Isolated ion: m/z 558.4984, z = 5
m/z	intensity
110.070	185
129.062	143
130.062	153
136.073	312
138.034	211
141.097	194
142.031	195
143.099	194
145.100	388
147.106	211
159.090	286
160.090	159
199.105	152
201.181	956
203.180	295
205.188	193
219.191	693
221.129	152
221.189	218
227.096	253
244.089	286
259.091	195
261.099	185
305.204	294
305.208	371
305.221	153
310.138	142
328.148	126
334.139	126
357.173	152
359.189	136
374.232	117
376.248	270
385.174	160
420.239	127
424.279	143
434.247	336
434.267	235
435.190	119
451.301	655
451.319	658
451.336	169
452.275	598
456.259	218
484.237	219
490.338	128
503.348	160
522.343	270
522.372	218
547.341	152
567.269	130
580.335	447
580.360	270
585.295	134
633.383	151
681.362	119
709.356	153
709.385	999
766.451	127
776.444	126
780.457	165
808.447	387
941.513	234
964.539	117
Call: [iTRAQ8plex]-FQEVPETGVTFADVAGADQAK[iTRAQ8plex] (prob. 90%)
Theoretical neutral mass: 2787.4540 Da
Error: +0.6 ppm
Backbone bonds with an ion: 6 of 20
Precursor neutral mass: 2787.456 Da
Peaks accounted for:
- 709.385: b3
- 451.319: y1
- 452.275: b1
- 580.335: b2
- 808.447: b4
- 484.237: int(PETGV)
- 780.457: a4
- 385.174: int(PETG)
- 633.383: y3-NH3
- 424.279: a1
- 310.138: int(PET-H2O)
- 328.148: int(PET)
- 334.139: int(FAD)
- 435.190: int(TFAD)
- 964.539: y7

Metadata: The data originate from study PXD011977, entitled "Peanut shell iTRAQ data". The origin of the sample is Arachis hypogaea. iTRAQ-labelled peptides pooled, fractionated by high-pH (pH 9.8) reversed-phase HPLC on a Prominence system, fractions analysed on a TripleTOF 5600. Experimental condition: run type: fraction series; material: shell; extract: high-pH reversed-phase peptide fraction; itraq channels: mixed treatment conditions. Peptides were generated by digestion with trypsin. Spectra from TripleTOF 5600.